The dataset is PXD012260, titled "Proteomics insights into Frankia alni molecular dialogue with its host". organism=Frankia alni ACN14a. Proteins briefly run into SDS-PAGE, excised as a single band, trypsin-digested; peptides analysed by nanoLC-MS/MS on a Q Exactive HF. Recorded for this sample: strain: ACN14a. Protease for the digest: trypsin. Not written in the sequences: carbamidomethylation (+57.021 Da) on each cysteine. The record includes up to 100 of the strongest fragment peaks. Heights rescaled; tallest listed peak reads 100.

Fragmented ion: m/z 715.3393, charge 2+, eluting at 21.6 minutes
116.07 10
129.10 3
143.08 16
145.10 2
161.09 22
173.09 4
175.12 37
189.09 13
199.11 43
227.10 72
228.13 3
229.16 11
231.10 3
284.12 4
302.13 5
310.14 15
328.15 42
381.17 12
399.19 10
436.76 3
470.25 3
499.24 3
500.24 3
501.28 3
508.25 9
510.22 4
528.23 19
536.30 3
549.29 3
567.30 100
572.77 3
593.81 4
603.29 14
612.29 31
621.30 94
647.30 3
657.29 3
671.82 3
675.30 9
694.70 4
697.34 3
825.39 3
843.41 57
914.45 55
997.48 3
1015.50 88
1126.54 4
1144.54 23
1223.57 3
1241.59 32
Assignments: 567.30 -> y5; 621.30 -> y11^2; 1015.50 -> y9; 227.10 -> internal-PE; 843.41 -> y7; 914.45 -> y8; 199.11 -> internal-TP; 328.15 -> internal-TPE; 175.12 -> y1; 1241.59 -> y11; 612.29 -> y11-18^2; 1144.54 -> y10; 161.09 -> a2; 528.23 -> internal-PETAE; 310.14 -> internal-TPE-18; 189.09 -> b2; 508.25 -> y9^2; 675.30 -> internal-PETAEF; 302.13 -> internal-ETA; 284.12 -> internal-ETA-18; 173.09 -> internal-TA; 470.25 -> y4; 825.39 -> y7-18; 499.24 -> y9-18^2; 549.29 -> y5-18; 671.82 -> y12^2; 1223.57 -> y11-18; 697.34 -> y6-17; 997.48 -> y9-18; 572.77 -> y10^2; 231.10 -> internal-ET; 145.10 -> internal-TA-28
Interpretation: STPETAEFPASHR [99%]
Mods: none
Error: +0.5 ppm
Protein: Oxidoreductase (FRAAL2477, Q0RMX0)
Residues: 81-93
Protein's organism: Frankia alni
Neutral mass: 1428.664 Da
Cleavage: one end was not made by the enzyme
Order not fixed by the main ion series: E7-F8, A10-H12